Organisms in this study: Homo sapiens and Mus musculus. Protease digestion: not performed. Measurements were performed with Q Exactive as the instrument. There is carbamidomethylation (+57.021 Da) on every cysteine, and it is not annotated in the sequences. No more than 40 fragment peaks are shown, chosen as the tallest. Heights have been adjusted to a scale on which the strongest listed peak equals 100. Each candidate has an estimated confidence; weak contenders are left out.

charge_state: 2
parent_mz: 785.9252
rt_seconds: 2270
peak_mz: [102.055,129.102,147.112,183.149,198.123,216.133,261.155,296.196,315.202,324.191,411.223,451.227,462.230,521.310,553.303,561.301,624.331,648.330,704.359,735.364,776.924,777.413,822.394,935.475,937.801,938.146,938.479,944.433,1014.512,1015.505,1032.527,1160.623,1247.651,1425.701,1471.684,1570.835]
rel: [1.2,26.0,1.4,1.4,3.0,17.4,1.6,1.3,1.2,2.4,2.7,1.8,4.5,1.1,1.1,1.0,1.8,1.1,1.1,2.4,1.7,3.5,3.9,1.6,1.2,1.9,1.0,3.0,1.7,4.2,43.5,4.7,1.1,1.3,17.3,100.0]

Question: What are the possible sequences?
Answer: (pyro)-QLVSKPLSSSVSNNK 0.99

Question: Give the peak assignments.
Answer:
parent	1570.84
y(10)	1032.53
y(1)-18	129.10
y(11)	1160.62
y(4)	462.23
y(10)-17	1015.51
y(8)	822.39
parent-17(2+)	777.41
b(4)	411.22
b(3)	324.19
y(7)	735.36
y(12)(2+)	624.33
parent-18(2+)	776.92
y(10)-18	1014.51
y(2)	261.16
y(9)	935.48
y(1)	147.11
a(3)	296.20
internal VSK	315.20
y(12)	1247.65
y(6)	648.33
b(5)-18	521.31
b(14)-17(2+)	704.36
y(5)	561.30

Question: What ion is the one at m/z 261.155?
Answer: That peak, m/z 261.155, is y(2): the last 2 residues (NK), charge 1+.

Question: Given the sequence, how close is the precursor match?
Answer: The m/z should be 785.9254 in theory, so the error is -0.2 ppm.

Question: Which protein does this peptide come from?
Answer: YTH domain-containing protein 1 (YTHDC1, Q96MU7, Homo sapiens), residues 68 to 82.